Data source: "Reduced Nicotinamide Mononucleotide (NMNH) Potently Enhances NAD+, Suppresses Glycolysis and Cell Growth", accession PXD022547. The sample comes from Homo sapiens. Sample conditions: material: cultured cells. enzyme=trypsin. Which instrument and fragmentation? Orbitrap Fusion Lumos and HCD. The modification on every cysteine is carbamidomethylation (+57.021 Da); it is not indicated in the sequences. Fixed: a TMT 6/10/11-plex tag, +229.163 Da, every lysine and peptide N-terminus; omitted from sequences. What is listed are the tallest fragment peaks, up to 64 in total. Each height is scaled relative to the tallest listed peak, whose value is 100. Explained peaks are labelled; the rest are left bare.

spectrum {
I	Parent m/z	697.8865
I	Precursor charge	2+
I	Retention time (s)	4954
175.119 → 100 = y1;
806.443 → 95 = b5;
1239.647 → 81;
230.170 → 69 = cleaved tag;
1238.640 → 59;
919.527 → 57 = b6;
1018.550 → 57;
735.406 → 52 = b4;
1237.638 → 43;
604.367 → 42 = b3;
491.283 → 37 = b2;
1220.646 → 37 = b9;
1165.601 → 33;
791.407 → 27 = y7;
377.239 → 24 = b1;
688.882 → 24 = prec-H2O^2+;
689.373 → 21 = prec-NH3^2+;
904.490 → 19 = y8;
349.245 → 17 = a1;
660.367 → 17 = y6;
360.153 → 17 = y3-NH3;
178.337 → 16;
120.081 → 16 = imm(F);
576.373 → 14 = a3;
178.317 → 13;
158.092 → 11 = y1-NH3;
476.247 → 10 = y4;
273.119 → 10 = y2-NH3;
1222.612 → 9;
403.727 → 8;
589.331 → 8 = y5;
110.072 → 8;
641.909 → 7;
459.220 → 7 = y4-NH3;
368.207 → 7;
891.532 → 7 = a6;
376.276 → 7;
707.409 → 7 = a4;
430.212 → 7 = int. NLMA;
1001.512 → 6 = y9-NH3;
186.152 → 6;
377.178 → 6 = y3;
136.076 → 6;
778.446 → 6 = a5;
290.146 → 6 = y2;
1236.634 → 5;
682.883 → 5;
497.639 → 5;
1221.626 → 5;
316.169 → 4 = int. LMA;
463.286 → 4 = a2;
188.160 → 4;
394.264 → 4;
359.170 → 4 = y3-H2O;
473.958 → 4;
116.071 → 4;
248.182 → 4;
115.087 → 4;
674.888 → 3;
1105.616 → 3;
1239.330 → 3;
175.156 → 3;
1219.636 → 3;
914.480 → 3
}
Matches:
1. FNLMAIVSDR | 99%
Modified residues: only the fixed ones
Calculated mass: 1393.7591 Da
Share of listed intensity explained: 65%
Backbone bonds with an ion: 9 of 9
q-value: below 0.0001
Protein's organism: Homo sapiens
Stretches of unproven order: none